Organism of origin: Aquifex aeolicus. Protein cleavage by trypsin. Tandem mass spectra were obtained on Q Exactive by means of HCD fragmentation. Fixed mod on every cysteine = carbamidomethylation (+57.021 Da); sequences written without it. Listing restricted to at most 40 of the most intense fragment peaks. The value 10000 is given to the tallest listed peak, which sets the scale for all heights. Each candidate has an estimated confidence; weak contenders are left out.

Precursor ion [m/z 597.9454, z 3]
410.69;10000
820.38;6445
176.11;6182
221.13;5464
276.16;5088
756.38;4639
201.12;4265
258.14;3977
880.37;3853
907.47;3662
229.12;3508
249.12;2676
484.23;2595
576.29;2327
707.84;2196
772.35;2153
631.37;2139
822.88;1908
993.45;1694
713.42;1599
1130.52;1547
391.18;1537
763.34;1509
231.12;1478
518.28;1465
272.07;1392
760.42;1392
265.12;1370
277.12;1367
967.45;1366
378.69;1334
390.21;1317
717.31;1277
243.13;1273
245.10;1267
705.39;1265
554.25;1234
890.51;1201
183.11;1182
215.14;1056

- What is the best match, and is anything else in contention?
  FTEGLNHIYYYDEK
ID confidence: very strong

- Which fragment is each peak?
  221.13: a2 | 231.12: b2-H2O | 249.12: b2 | 258.14: y2-H2O | 276.16: y2 | 391.18: y3 | 554.25: y4 | 707.84: y11(2+) | 717.31: y5 | 763.34: y12-H2O(2+) | 772.35: y12(2+) | 822.88: y13(2+) | 880.37: y6 | 993.45: y7 | 1130.52: y8

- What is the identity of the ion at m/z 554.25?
  At m/z 554.25: y4, corresponding to the last 4 residues (YDEK), charge 1+.

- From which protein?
  Uncharacterized protein aq_545 (aq_545, O66822), residues 238 to 251.